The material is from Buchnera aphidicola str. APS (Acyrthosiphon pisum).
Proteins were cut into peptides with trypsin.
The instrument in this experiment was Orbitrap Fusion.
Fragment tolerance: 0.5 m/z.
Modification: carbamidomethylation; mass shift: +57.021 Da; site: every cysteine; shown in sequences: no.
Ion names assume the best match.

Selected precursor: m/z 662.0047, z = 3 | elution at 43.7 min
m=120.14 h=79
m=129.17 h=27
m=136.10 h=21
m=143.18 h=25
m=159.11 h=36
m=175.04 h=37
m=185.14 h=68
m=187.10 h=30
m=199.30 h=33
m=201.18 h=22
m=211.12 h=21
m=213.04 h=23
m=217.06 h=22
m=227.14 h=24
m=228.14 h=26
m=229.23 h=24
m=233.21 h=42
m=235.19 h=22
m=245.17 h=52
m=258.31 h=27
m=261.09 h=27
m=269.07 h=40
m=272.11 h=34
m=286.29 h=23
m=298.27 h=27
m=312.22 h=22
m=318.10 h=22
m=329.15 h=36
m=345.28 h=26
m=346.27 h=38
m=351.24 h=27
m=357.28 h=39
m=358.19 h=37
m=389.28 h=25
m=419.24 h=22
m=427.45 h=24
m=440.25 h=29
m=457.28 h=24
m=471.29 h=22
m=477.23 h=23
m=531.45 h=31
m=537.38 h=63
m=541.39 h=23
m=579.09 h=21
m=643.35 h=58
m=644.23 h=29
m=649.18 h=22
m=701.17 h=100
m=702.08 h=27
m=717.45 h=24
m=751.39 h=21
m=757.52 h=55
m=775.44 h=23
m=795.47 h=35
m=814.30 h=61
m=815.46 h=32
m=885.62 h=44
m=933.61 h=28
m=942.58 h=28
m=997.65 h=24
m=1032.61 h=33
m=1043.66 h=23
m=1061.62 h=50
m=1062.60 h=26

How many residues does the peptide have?
17 residues in total.

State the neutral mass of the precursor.
Multiplying (m/z − 1.00728) by 3 gives a neutral mass of 1982.992 Da.

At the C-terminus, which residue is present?
Arginine, written R.

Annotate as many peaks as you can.
175.04 = y1 +R, 389.28 = y3 +TI, 795.47 = y6 +YKD, 942.58 = y7 +F, 1043.66 = y8 +T, 643.35 = y11^2 +AGN, 701.17 = y12^2 +D, 757.52 = y13^2 +I, 814.30 = y14^2 +L, 245.17 = b2 +ED, 227.14 = b2-H2O, 217.06 = a2, 471.29 = b4 or b9^2, 120.14 = imm(F), 136.10 = imm(Y)

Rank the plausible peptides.
EDILIDAGNTFYKDTIR
Est. probability: 99%

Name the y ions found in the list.
y1, y3, y6, y7, y8, y11, y12, y13 and y14.